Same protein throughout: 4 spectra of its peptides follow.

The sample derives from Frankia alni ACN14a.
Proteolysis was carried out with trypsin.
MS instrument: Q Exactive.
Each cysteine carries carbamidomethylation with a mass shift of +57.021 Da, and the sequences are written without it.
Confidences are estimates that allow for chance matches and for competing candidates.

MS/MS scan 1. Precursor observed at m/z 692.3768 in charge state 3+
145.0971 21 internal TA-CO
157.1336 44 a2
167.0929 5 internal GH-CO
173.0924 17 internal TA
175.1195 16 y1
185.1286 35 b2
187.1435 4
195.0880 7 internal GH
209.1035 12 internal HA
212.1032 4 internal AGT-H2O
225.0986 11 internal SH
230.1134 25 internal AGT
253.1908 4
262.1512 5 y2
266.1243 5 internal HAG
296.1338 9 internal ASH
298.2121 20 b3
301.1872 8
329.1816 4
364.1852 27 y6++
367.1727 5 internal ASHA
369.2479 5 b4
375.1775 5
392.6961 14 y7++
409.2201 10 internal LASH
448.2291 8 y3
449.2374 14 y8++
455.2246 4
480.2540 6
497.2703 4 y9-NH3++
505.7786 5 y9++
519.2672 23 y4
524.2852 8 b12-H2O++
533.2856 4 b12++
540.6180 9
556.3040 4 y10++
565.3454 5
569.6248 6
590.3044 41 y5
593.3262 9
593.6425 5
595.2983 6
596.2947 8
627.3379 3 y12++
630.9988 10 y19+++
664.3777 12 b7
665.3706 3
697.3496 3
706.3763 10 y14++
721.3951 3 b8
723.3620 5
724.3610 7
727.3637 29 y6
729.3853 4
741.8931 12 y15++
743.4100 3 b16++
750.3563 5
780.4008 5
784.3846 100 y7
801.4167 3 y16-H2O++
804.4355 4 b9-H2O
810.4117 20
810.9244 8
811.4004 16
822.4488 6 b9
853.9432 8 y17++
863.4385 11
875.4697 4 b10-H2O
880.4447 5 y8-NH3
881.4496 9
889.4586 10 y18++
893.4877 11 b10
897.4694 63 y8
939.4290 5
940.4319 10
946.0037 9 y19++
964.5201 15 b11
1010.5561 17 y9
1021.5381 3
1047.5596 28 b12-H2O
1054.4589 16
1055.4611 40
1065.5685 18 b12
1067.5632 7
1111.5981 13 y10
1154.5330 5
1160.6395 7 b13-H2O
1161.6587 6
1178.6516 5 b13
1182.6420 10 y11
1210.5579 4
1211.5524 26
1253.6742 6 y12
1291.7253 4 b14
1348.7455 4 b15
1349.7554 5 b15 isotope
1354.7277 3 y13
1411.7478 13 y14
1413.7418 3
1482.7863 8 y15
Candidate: AILASHAGTAATILGHAAWSR [secure, 99%]

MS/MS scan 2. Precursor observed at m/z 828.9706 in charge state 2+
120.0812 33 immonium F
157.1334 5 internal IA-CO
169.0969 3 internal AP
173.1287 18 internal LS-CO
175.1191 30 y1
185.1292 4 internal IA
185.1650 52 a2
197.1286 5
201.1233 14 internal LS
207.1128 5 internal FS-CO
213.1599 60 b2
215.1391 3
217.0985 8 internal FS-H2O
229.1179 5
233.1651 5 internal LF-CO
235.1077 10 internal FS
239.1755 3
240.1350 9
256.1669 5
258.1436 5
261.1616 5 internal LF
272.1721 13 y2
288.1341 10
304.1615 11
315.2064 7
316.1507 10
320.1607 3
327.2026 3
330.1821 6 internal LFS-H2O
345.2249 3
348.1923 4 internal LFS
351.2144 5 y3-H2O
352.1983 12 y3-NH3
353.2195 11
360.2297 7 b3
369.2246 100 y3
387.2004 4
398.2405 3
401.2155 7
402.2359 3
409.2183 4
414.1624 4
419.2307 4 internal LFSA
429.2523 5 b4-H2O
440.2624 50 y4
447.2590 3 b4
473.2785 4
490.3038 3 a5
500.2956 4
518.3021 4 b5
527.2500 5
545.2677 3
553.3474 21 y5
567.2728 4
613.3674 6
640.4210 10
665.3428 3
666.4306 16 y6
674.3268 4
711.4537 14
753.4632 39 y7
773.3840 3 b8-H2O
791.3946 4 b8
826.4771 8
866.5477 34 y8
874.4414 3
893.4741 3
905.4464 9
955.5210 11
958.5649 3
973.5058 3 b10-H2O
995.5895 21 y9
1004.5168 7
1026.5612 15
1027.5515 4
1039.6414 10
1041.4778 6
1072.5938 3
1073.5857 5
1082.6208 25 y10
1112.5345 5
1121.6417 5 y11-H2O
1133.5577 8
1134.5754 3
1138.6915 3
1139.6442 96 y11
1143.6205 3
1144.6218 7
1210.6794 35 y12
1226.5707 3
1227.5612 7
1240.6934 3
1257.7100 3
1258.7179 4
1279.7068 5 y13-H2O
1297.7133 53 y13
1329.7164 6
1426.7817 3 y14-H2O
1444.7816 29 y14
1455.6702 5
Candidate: VLFSAGSELSLIAPPR [secure, 99%]

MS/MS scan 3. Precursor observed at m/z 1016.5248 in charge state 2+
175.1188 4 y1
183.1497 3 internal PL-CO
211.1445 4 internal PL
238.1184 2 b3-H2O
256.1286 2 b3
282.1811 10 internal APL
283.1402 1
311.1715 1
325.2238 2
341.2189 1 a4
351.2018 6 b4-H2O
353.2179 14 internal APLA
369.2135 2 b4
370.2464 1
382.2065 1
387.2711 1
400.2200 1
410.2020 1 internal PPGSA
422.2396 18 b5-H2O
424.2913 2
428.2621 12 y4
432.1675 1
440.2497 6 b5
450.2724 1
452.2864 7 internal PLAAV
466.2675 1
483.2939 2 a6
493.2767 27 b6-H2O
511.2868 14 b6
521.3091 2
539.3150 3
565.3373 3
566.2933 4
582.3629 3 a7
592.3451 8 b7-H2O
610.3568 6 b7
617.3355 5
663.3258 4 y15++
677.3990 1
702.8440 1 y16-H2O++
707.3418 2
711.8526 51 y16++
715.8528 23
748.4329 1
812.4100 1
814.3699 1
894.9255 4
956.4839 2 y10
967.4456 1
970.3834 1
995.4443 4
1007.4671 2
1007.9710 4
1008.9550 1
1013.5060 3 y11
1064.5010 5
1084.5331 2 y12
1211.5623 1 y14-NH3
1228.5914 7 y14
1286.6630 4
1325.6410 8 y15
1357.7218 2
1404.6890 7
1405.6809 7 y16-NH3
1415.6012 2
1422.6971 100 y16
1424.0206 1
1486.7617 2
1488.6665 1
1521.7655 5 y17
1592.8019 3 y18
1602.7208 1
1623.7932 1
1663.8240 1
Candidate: SAPLAAVPPGSAGPSGSAEPGVR [secure, 99%]

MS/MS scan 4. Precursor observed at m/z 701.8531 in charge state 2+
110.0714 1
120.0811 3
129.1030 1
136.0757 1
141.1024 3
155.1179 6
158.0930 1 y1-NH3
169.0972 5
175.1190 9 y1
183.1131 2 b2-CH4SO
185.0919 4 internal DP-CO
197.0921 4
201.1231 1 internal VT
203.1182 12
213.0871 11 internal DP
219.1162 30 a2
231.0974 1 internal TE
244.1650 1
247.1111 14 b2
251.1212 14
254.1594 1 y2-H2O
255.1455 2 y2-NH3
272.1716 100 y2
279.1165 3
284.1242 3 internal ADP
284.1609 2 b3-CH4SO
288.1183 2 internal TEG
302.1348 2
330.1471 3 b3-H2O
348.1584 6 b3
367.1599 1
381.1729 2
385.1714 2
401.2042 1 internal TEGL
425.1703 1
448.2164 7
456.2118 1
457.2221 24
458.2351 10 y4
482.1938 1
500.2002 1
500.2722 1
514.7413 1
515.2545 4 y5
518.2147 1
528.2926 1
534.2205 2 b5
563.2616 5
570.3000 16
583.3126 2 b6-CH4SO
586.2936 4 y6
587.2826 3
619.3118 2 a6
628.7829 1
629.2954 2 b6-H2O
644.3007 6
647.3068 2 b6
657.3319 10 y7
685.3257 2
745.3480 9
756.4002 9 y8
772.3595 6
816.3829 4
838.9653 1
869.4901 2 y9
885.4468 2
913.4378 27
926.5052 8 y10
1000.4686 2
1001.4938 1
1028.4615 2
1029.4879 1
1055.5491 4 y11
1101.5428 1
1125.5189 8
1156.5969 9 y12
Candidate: M(ox)VTEGLVAAGADPR [secure, 99%]
Further peaks fit a co-eluting peptide: FMPDPATGEPGER, charge 2, m/z 702.32; its peaks: b2 at 279.1165; y5 at 587.2826; y6 at 644.3007; y7 at 745.3480; y8 at 816.3829; y9 at 913.4378; y10 at 1028.4615; y11 at 1125.5189

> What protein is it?
Oxidoreductase (FRAAL5341, Q0REX8).

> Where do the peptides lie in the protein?
MVTEGLVAAGADPR (215-228), VLFSAGSELSLIAPPR (260-275), SAPLAAVPPGSAGPSGSAEPGVR (316-338), AILASHAGTAATILGHAAWSR (423-443).

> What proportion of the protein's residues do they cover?
74 of 578 residues; coverage 13%.